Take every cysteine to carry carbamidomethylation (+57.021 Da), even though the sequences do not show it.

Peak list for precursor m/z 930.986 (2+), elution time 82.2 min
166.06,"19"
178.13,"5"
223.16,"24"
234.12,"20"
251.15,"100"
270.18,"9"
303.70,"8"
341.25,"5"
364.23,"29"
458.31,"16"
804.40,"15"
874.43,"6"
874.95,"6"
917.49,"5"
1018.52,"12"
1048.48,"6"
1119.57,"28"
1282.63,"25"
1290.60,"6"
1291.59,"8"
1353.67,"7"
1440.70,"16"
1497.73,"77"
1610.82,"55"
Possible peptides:
  LHIGSAYTTIACDVLAR | 0.99
Modifications: only the fixed ones
Matched intensity: 82%
Cleavages seen: 11 of 16
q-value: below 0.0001
Protein: Methionine--tRNA ligase (metG, A0AAX1K2M5)
Protein positions: 20-36
Taxon: Streptococcus mutans
Stretches of unproven order: A11-D13, V14-R17
Peaks accounted for:
| m/z | ion |
|---|---|
| 458.31 | y4 |
| 804.40 | y7 |
| 917.49 | y8 |
| 1018.52 | y9 |
| 1119.57 | y10 |
| 1282.63 | y11 |
| 1353.67 | y12 |
| 1440.70 | y13 |
| 1497.73 | y14 |
| 1610.82 | y15 |
| 874.43 | y16^2 |
| 251.15 | b2 |
| 364.23 | b3 |
| 223.16 | a2 |

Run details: The sample was obtained from Streptococcus mutans serotype C. Sample details: material: cytoplasmic membrane; medium: Terleckyj defined medium; genotype: srtA deletion. Protease for the digest: trypsin. The experiment used Q Exactive HF as its mass spectrometer.